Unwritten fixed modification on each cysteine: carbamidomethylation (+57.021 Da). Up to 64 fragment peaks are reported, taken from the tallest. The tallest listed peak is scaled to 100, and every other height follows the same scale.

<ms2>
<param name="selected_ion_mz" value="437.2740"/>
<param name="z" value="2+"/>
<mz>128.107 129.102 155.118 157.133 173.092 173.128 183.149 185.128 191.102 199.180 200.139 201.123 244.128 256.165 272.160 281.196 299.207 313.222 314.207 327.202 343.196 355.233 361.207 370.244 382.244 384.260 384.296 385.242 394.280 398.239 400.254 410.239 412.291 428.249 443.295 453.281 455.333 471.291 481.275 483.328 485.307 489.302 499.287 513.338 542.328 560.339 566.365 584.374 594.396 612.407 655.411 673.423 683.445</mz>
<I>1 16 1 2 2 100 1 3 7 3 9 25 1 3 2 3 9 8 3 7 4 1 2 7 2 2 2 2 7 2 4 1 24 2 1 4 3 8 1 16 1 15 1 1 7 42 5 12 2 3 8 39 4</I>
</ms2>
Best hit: SLIAKVATA 0.99
Calculated mass: 872.5331 Da
Error: +0.4 ppm
Residues whose order the peaks leave open: S1-L2, T8-A9
Assigned peaks:
m/z 173.128: a2
m/z 560.339: y6
m/z 673.423: y7
m/z 201.123: b2
m/z 412.291: internal-IAKV
m/z 489.302: y5
m/z 299.207: internal-AKV
m/z 200.139: internal-AK
m/z 313.222: internal-IAK
m/z 655.411: y7-H2O
m/z 471.291: y5-H2O
m/z 370.244: internal-AKVA
m/z 542.328: y6-H2O
m/z 191.102: y2
m/z 343.196: y4-H2O
m/z 400.254: internal-KVAT
m/z 683.445: b7
m/z 314.207: b3
m/z 612.407: b6
m/z 185.128: internal-IA
m/z 173.092: y2-H2O
m/z 157.133: internal-IA-CO
m/z 361.207: y4
m/z 272.160: y6-NH3^2+
m/z 594.396: b6-H2O
m/z 385.242: b4
m/z 244.128: y3-H2O
m/z 513.338: b5

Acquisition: These are peptides measured without any protease digest. Recorded on Orbitrap Fusion Lumos.